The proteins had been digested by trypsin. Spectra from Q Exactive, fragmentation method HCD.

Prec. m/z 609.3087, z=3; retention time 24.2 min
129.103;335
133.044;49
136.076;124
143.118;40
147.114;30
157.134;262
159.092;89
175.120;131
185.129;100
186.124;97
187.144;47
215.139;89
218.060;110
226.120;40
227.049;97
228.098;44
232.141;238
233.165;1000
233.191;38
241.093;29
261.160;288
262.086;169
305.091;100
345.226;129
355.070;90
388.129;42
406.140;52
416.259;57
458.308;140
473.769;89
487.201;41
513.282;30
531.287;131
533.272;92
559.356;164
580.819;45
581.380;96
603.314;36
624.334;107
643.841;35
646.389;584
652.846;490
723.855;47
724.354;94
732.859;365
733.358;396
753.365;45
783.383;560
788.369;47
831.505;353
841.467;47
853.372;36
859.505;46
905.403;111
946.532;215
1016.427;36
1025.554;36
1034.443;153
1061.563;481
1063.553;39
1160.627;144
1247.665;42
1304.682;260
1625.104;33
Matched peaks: 175.120 -> y1 +R, 232.141 -> y2 +G, 345.226 -> y3 +I, 458.308 -> y4 +L, 559.356 -> y5 +T, 646.389 -> y6 +S, 831.505 -> y8 +GK, 416.259 -> y8++, 946.532 -> y9 +D, 473.769 -> y9++, 1061.563 -> y10 +D, 531.287 -> y10++, 1160.627 -> y11 +V, 580.819 -> y11++, 1247.665 -> y12 +S, 624.334 -> y12++, 1304.682 -> y13 +G, 652.846 -> y13++, 732.859 -> y14++ +C[Carbamidomethyl], 783.383 -> y15++ +T, 261.160 -> b2 +FL, 643.841 -> y13-H2O++, 723.855 -> y14-H2O++, 724.354 -> y14-NH3++, 233.165 -> a2, 603.314 -> precursor-H2O+++, 186.124 -> int(GK), 187.144 -> int(LT-CO), 215.139 -> int(LT), 218.060 -> int(C[Carbamidomethyl]G), 262.086 -> int(TC[Carbamidomethyl]), 305.091 -> int(C[Carbamidomethyl]GS), 406.140 -> int(TC[Carbamidomethyl]GS), 133.044 -> imm. C(cam), 733.358 -> y14++ iso1
Hits:
  FLTC[Carbamidomethyl]GSVDDGKSTLIGR	99%
Molecular formula: C77H128N22O27S; Precursor mass error: +0.1 ppm; Explained intensity: 77%; Cleavages seen: 14 of 16; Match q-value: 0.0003; Stretches of unproven order: F1-L2, G10-K11